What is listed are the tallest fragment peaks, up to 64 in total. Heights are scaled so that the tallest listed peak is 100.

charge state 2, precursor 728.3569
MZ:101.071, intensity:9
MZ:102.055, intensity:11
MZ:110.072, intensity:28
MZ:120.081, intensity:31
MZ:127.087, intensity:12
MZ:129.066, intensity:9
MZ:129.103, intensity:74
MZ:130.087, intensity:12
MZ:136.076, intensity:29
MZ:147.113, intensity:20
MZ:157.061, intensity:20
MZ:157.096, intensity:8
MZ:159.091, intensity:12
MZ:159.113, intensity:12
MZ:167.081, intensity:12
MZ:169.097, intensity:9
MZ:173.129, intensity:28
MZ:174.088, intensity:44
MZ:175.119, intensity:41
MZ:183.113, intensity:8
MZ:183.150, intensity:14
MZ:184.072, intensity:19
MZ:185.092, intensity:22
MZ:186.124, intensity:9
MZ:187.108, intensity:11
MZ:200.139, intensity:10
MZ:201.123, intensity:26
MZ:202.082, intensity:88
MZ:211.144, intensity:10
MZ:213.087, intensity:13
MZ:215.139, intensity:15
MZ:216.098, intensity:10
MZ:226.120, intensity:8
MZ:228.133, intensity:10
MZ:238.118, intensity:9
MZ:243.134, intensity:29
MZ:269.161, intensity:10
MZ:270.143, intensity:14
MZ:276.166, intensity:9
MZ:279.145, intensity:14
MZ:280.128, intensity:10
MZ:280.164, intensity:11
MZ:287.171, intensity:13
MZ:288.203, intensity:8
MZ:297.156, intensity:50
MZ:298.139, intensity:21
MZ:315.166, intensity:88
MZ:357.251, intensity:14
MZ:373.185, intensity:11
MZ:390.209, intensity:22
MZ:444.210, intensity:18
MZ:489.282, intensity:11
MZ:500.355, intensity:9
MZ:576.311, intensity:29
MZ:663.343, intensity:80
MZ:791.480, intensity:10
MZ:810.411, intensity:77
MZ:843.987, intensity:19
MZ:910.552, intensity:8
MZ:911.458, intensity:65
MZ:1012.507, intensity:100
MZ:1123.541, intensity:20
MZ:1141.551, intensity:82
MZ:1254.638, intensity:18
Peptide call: NSLETTFSSVNTR
Match confidence: very high
Modified residues: none
Formula: C60H98N18O24
Share of listed intensity explained: 70%
Bonds covered: 11 of 12
Source protein: Serine/arginine (SR)-type shuttling mRNA binding protein NPL3 (NPL3, Q01560)
Residues: 223-235
Species: Saccharomyces cerevisiae
Measured neutral mass: 1454.699 Da
Peak identities: E immonium (102.055); F immonium (120.081); int SV-CO (159.113); int SV-H2O (169.097); int SL-CO (173.129); a(2) (174.088); y(1) (175.119); int SL-H2O (183.113); b(2)-H2O (184.072); int SV (187.108); int SL (201.123); b(2) (202.082); int LE-CO (215.139); int NT (216.098); int LE (243.134); y(2) (276.166); a(3) (287.171); b(3)-H2O (297.156); b(3)-NH3 (298.139); b(3) (315.166); y(3)-NH3 (373.185); y(3) (390.209); b(4) (444.210); y(4) (489.282); y(5) (576.311); y(6) (663.343); y(7) (810.411); y(8) (911.458); y(9) (1012.507); y(10)-H2O (1123.541); y(10) (1141.551); y(11) (1254.638)

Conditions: The sample was sourced from Saccharomyces cerevisiae. Proteins were digested with trypsin. Note that the data were acquired on Q Exactive HF with HCD fragmentation.